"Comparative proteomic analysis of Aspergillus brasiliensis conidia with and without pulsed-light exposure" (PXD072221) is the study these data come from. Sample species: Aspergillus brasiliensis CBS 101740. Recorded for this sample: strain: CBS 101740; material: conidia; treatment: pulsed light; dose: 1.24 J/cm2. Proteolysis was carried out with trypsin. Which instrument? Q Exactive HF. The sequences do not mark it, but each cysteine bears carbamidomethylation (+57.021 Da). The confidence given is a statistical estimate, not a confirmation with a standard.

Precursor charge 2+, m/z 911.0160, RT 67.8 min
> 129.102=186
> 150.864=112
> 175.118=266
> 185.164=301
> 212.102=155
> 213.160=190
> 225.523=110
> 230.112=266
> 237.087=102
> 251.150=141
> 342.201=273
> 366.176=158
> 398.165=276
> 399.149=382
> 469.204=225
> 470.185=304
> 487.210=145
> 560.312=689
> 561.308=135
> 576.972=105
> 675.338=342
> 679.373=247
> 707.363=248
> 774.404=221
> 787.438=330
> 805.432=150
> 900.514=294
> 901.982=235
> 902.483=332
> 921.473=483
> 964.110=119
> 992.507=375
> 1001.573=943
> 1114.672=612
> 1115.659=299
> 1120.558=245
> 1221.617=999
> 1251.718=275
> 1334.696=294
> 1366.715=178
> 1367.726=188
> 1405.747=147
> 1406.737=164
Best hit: IVELDHLTITGAVNLGR
Assignment confidence: 99%
Molecular formula: C80H137N23O25; Precursor error: +1.0 ppm; Intensity explained: 37%; Bond coverage: 8 of 16; From protein: UTP--glucose-1-phosphate uridylyltransferase (ASPBRDRAFT_59659, A0A1L9U4G0); Location: 465-481; Measured neutral mass: 1820.017 Da; Residues the ladder does not order: I1-V2, L4-D5, T10-G16
Peaks accounted for: 175.118 y1 +R, 787.438 y8, 900.514 y9 +I, 1001.573 y10 +T, 1114.672 y11 +L, 1251.718 y12 +H, 213.160 b2 +IV, 342.201 b3 +E, 707.363 b6 +LDH, 185.164 a2, 679.373 a6, 212.102 internal-TGA-H2O, 230.112 internal-TGA, 366.176 internal-LDH